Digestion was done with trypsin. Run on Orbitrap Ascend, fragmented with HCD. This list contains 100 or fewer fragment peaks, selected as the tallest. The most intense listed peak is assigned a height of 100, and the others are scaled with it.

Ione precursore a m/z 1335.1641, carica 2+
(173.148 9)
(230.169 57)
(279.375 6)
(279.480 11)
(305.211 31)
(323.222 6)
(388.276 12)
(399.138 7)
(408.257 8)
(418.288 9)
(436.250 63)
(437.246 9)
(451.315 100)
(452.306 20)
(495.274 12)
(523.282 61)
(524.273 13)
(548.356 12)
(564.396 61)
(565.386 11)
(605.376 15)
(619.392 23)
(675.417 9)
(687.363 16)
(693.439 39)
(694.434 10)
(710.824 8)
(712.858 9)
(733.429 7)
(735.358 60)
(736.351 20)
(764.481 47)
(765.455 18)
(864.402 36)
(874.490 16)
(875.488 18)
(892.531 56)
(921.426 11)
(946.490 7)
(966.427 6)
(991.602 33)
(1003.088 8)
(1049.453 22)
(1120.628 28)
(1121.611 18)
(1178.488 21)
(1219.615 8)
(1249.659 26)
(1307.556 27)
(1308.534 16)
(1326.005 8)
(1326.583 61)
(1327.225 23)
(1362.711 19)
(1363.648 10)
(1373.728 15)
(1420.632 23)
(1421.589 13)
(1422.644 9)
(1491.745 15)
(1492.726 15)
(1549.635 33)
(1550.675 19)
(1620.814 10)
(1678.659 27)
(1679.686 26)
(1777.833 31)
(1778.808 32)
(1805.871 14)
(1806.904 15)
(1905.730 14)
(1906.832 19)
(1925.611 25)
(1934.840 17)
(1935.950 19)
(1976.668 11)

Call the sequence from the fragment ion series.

The precursor m/z of 1335.1641 at charge 2+ translates to a neutral mass of 2668.314 Da.

In the y series, reading runs from the C-terminus and begins at water plus a proton (19.018):
y1 451.315: +432.297 = K(+304.21)
y2 564.396: +113.081 = L/I
y3 693.439: +129.043 = E
y4 764.481: +71.042 = A
y5 892.531: +128.050 = Q
y6 991.602: +99.071 = V
y7 1120.628: +129.026 = E
From the final y ion to the full peptide (MH+): 1548.69 = residues not identified by this step

Beginning at a proton (1.007), read the b ions from the N-terminus:
b1 436.250: +435.243 = M with the terminal +304.21
b2 523.282: +87.032 = S
b4 735.358: +212.076 = a gap that could be D + P
b5 864.402: +129.044 = E
b6 921.426: +57.024 = G
b 1307.556: +386.130 = residues not identified by this step
b 1420.632: +113.076 = L/I

The complement of y 1120.628 lies 129.07 from b 1420.632: E

These steps get as far as (+304.21)-MS<212.076>EG<386.130>LEEVQAELK(+304.21), leaving the gaps open. Leu and Ile weigh the same, so both are written L.

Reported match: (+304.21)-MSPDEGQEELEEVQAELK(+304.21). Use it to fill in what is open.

212.076 Da is PD, whose residues add up to 212.080.
386.130 Da is QEE, whose residues add up to 386.144.
Peptide mass: 2668.340 Da (calculated).

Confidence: very high
Peak assignments:
mz,ion
451.315,y1
436.250,b1
564.396,y2
523.282,b2
735.358,b4
892.531,y5
764.481,y4
693.439,y3
864.402,b5
991.602,y6
305.211,tag ion
1120.628,y7
1307.556,b9
1420.632,b10
921.426,b6
675.417,y3-H2O
408.257,a1